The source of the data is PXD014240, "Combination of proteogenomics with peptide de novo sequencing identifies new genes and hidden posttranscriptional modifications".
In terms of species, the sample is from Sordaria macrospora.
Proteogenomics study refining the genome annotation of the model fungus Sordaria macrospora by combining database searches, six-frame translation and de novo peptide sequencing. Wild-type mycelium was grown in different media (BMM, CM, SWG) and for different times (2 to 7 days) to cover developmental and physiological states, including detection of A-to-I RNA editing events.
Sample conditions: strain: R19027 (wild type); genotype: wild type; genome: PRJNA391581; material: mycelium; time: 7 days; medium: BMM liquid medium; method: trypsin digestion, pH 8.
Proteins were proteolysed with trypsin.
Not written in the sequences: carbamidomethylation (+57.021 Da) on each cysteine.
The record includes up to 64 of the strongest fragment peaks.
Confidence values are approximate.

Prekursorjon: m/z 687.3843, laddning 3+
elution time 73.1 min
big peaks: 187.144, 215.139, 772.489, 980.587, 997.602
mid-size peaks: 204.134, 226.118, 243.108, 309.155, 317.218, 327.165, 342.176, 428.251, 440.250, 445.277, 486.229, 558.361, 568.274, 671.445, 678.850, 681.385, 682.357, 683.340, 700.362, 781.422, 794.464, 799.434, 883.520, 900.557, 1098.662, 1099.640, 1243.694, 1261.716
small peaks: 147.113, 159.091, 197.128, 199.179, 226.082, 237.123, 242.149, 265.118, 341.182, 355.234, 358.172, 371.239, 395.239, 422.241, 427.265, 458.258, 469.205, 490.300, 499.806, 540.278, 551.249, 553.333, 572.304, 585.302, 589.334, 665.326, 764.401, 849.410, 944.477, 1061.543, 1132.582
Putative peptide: TLSGVNQVYTPQTLIQLGK
Certainty: very strong
Mods: none
Molecular formula: C92H154N24O29
Calculated monoisotopic mass: 2059.1314 Da
Explained intensity: 86%
Backbone bonds with an ion: 15 of 18
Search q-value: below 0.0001
Protein: Uncharacterized protein (SMACR_02978, A0A8S9A1Z7)
Residues: 803-821
Species: Sordaria macrospora
Residues whose order the peaks leave open: T1-L2, S3-V5
Peak labels: y1 (147.113), y2 (204.134), y3 (317.218), y4 (445.277), y5 (558.361), y6 (671.445), y7 (772.489), y8 (900.557), y9 (997.602), y10 (1098.662), y11 (1261.716), b2 (215.139), b5 (458.258), b6 (572.304), b7 (700.362), b8 (799.434), y4-18 (427.265), y4-17 (428.251), y8-17 (883.520), y9-17 (980.587), y9-18^2 (490.300), y11-18 (1243.694), b2-18 (197.128), b4-18 (341.182), b5-18 (440.250), b7-18 (682.357), b7-17 (683.340), b8-18 (781.422), b9-18 (944.477), a2 (187.144), prec-18^3 (681.385), PQ internal (226.118), YT-28 internal (237.123), IQ internal (242.149), NQ internal (243.108), YT internal (265.118), TPQ-18 internal (309.155), TPQ internal (327.165), VNQ internal (342.176), LIQ internal (355.234), SGVN internal (358.172), PQTLI internal (553.333)